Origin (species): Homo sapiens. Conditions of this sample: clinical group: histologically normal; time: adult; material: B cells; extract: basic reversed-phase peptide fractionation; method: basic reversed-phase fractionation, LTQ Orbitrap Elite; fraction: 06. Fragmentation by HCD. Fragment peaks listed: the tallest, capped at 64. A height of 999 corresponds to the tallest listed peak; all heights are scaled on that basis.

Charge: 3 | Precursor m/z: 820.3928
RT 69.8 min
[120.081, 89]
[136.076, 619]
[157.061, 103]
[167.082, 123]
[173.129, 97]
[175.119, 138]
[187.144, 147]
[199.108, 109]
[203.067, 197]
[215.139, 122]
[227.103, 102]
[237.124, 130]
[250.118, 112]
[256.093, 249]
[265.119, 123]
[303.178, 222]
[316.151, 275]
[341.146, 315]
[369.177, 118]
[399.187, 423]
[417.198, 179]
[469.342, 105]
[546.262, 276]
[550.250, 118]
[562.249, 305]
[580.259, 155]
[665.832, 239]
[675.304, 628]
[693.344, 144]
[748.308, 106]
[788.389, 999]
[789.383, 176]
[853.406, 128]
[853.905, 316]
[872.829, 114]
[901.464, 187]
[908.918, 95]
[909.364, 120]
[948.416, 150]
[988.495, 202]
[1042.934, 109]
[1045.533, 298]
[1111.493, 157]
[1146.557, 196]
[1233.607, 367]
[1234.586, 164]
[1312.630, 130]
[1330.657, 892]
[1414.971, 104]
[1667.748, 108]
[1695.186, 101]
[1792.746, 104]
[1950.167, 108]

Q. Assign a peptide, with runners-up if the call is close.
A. SDLTYIDSAYPSTGSILENEQR
Confidence: 0.99

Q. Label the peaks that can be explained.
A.
788.39	y6
1330.66	y12
675.30	y5
136.08	Y immonium
399.19	b4-H2O
1233.61	y11
562.25	b5-H2O
1045.53	y9
546.26	y4
316.15	b3
665.83	y12++
303.18	y2
988.50	y8
203.07	b2
1146.56	y10
901.46	y7
417.20	b4
1111.49	b10-H2O
580.26	b5
948.42	b9-H2O
187.14	internal LT-CO
693.34	b6
175.12	y1
1312.63	y12-H2O
265.12	y4-NH3++
215.14	internal LT

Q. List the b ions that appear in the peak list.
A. b2, b3, b4, b5 and b6.